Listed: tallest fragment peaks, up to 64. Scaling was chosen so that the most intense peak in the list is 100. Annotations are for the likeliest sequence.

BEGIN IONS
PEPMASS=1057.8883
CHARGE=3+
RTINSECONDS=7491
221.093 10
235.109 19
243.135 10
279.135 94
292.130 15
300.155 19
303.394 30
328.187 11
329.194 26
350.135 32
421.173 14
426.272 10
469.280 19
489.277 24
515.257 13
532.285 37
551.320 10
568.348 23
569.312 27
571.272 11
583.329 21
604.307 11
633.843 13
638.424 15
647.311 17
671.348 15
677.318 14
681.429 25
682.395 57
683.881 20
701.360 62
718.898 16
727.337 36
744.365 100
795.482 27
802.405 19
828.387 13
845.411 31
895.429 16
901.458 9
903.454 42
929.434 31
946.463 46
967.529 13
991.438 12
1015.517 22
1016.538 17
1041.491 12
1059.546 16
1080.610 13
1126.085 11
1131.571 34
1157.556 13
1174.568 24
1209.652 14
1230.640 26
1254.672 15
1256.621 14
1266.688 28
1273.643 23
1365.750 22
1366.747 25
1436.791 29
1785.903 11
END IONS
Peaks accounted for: no ion series assigned
Proposed peptide: no peptide assigned

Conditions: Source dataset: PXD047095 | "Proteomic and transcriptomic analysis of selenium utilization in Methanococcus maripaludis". This sample is of Methanococcus maripaludis origin. The sample: strain: JJ (DSM 2067); genome: CP026606; material: cells; medium: McSe medium. The digest was prepared with trypsin. Fragmentation was carried out by HCD, with Q Exactive as the instrument.